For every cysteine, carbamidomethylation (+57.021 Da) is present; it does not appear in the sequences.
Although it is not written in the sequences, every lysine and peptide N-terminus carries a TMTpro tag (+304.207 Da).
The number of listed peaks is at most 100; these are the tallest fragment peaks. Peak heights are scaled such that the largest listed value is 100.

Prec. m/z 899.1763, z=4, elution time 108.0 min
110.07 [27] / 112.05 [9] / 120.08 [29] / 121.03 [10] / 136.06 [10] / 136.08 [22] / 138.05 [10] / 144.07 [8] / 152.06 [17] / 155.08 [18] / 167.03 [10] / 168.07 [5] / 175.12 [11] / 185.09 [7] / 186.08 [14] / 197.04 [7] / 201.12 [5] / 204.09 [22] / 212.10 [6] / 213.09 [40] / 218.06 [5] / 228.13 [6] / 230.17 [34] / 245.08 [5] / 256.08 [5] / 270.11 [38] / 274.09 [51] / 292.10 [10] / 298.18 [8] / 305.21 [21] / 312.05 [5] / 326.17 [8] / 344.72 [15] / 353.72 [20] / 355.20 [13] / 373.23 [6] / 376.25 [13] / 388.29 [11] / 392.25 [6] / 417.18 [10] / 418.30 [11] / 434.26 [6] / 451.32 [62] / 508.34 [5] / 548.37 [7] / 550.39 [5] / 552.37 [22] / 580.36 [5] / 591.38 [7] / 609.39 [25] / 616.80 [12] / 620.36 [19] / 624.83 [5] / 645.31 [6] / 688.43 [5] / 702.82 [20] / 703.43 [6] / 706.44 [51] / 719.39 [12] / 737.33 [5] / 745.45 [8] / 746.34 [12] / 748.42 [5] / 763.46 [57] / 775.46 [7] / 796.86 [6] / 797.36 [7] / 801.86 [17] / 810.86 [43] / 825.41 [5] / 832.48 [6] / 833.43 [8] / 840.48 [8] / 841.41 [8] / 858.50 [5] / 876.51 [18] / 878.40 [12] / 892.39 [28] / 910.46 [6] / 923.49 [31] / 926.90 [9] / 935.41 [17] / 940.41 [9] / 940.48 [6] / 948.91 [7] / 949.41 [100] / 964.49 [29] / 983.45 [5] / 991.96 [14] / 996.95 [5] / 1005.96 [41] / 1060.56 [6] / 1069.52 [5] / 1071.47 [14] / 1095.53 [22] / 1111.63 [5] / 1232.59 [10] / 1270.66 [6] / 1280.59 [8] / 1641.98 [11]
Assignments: y1 (451.32), y2 (552.37), y3 (609.39), y4 (706.44), y4++ (353.72), y5 (763.46), y6 (923.49), y9++ (624.83), b1 (392.25), b3 (620.36), b4 (748.42), b6 (964.49), b7 (1095.53), b8 (1232.59), b8++ (616.80), b9++ (645.31), b10++ (702.82), b11++ (746.34), b12++ (810.86), b13++ (892.39), b14++ (949.41), b15++ (1005.96), b16++ (1071.47), y3-H2O (591.38), y4-H2O (688.43), y4-H2O++ (344.72), y5-H2O (745.45), y5-H2O++ (373.23), b11-H2O++ (737.33), b12-H2O++ (801.86), b14-H2O++ (940.41), b15-H2O++ (996.95), internal-GP (155.08), internal-PD-CO (185.09), internal-GPG (212.10), internal-PD (213.09), internal-CG (218.06), internal-NI (228.13), internal-GPD (270.11), internal-PDI (326.17), internal-FGPD (417.18), H immonium (110.07), F immonium (120.08), Y immonium (136.08), intact tag (305.21)
Best candidate: SLDQTDMHGDSEYNIMFGPDICGPGTK [0.99]
Modified residues: only the fixed ones
Formula: C141[13C]14H239N35[15N]4O52S3
Monoisotopic mass: 3592.6770 Da
Explained intensity: 64%
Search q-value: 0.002
Source protein: Calreticulin (CALR, P27797)
Residues: 116-142
Organism: Homo sapiens
Measured neutral mass: 3592.676 Da
Termini: one end was not made by the enzyme
Order not fixed by the main ion series: L2-D3, T5-D6, F17-G18, P19-I21

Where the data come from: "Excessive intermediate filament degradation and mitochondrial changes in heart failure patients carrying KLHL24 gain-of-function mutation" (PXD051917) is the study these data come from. The sample analysed here came from Homo sapiens. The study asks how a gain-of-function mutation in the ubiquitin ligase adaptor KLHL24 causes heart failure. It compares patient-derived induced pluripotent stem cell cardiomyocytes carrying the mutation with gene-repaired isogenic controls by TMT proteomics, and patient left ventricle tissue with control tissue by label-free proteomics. Protein cleavage by trypsin. MS2 spectra: HCD, acquired on Orbitrap Exploris 480.